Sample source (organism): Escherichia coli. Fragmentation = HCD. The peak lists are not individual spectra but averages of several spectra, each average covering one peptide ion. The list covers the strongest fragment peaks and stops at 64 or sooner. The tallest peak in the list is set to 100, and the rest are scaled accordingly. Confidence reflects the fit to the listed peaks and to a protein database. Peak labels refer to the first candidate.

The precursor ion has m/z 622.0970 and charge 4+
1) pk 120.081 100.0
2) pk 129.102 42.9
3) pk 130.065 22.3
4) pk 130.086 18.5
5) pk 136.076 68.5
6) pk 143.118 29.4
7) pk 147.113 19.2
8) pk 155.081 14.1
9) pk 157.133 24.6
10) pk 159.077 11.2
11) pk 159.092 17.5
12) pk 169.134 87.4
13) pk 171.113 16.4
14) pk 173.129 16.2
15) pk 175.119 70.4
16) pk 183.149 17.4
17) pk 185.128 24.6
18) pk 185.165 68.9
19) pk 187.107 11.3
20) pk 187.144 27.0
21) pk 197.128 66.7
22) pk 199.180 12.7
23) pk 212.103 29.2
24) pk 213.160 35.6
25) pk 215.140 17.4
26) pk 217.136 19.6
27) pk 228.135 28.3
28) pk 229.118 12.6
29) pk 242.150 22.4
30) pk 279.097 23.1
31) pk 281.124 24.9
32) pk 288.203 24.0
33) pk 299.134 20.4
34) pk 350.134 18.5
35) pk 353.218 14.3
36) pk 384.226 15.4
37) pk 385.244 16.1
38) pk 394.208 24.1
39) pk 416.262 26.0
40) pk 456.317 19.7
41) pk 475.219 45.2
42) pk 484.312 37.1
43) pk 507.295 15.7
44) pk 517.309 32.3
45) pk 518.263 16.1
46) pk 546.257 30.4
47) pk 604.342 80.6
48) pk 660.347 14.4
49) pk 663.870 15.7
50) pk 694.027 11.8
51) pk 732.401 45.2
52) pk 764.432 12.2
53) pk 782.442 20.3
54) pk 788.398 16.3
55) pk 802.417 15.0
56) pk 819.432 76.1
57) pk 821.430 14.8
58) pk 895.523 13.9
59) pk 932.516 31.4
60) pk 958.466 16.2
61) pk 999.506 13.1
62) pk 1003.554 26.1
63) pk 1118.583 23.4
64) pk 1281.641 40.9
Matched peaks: 175.119: y1+; 288.203: y2+; 416.262: y3+; 517.309: y4+; 604.342: y5+; 732.401: y6+; 819.432: y7+; 932.516: y8+; 1003.554: y9+; 1118.583: y10+; 1281.641: y11+; 213.160: b2+; 484.312: b5+; 782.442: b9+; 895.523: b10+; 353.218: b4-H2O+; 764.432: b9-H2O+; 185.165: a2+; 456.317: a5+; 143.118: internal-GI-CO; 155.081: internal-PG; 157.133: internal-AL-CO; 159.077: internal-TG; 169.134: internal-PV-CO; 171.113: internal-GI; 185.128: internal-AL; 197.128: internal-PV; 212.103: internal-PGG; 242.150: internal-QI; 279.097: internal-YD; 299.134: internal-PGGS; 350.134: internal-YDA; 475.219: internal-PVYD; 546.257: internal-PVYDA; 136.076: imm. Y
Sequences that fit:
1) IVTGIPGGSILPVYDALSQSTQIR 99%
Formula: C111H185N29O35
Matched intensity: 67%
Cleavages seen: 15 of 23
Source protein: Acetolactate synthase isozyme 1 large subunit (ilvB, P08142)
Location: 30-53
Order not fixed by the main ion series: I1-V2, T3-I5, P6-S9, L11-V13